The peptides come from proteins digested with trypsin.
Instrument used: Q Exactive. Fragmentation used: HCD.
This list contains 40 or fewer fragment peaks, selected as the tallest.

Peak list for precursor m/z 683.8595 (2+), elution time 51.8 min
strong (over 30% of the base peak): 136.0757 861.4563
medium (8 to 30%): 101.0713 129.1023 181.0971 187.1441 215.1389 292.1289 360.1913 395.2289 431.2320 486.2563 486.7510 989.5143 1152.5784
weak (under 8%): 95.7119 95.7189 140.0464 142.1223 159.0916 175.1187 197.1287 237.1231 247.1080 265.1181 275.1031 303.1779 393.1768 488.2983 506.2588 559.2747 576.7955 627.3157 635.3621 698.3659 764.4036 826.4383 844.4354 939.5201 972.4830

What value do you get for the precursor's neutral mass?
In daltons, 1365.704, from (m/z − 1.00728) × 2.

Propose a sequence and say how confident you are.
ITYQPEFK(+57.02)QR [90%]

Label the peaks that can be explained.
[(101.0713, "imm Q"), (136.0757, "imm Y"), (175.1187, "y1"), (187.1441, "a2"), (197.1287, "b2-H2O"), (215.1389, "b2"), (237.1231, "internal-TY-CO"), (247.1080, "internal-TY-H2O"), (265.1181, "internal-TY"), (292.1289, "internal-YQ"), (303.1779, "y2"), (360.1913, "b3-H2O"), (393.1768, "internal-TYQ"), (431.2320, "y6 2+"), (486.2563, "y7-H2O 2+"), (486.7510, "y7-NH3 2+"), (488.2983, "y3"), (506.2588, "b4"), (576.7955, "y8 2+"), (627.3157, "y9 2+"), (635.3621, "y4"), (764.4036, "y5"), (844.4354, "y6-NH3"), (861.4563, "y6"), (972.4830, "y7-NH3"), (989.5143, "y7"), (1152.5784, "y8")]

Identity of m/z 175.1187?
m/z 175.1187 = y1; the last residue (R), charge 1+.